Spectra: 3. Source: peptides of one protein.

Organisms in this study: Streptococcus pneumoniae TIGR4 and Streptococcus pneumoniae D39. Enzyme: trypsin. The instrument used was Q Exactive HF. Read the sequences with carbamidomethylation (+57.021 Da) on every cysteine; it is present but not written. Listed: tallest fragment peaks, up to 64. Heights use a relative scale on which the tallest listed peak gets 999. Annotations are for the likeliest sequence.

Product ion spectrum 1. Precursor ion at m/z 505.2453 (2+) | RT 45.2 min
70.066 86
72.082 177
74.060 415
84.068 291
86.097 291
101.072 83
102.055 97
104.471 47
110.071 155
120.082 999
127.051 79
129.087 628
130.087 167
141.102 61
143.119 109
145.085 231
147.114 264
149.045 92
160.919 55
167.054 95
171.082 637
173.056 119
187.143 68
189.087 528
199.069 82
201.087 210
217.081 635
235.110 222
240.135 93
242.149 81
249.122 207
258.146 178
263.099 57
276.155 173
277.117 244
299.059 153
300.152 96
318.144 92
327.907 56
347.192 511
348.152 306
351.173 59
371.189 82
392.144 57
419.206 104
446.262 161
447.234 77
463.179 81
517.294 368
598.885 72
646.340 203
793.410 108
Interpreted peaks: [(120.082, "F immonium"), (217.081, "b2"), (189.087, "a2"), (347.192, "y3"), (74.060, "a1"), (517.294, "y5"), (147.114, "y1"), (277.117, "int. FE"), (201.087, "int. EA"), (249.122, "int. FE-28"), (646.340, "y6"), (258.146, "y2-18"), (72.082, "V immonium"), (276.155, "y2"), (130.087, "y1-17"), (446.262, "y4"), (793.410, "y7"), (102.055, "E immonium"), (199.069, "b2-18"), (242.149, "int. AVA"), (463.179, "int. DFEA"), (392.144, "int. DFE")]
Call: TDFEAVAEK - 99%

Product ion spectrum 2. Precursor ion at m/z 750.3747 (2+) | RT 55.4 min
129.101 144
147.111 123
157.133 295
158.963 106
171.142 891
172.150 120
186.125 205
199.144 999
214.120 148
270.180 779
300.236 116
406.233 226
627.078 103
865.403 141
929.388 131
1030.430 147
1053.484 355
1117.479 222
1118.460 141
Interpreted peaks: [(199.144, "b2"), (270.180, "b3"), (1053.484, "y11-64"), (406.233, "y4"), (1117.479, "y11"), (1030.430, "y10"), (129.101, "y1-18"), (865.403, "y9-64"), (929.388, "y9"), (147.111, "y1")]
Call: VVALSTGDM[+15.9949]GFSATK - 99%

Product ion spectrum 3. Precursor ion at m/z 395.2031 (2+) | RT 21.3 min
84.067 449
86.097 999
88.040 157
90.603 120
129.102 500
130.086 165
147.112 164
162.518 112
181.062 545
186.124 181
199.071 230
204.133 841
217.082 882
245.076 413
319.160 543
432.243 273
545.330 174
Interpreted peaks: [(86.097, "L/I immonium"), (217.082, "a2"), (204.133, "y2"), (319.160, "y3"), (129.102, "y1-18"), (245.076, "b2"), (432.243, "y4"), (186.124, "y2-18"), (545.330, "y5"), (130.086, "y1-17"), (147.112, "y1"), (88.040, "a1")]
Call: DEILDGK - 99%

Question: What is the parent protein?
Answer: Serine--tRNA ligase (serS, Q04M63, Streptococcus pneumoniae).

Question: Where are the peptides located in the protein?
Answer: TDFEAVAEK (9-17), DEILDGK (241-247), VVALSTGDMGFSATK (318-332).

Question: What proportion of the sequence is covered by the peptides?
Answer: The covered part amounts to 31 of 424 residues (7%).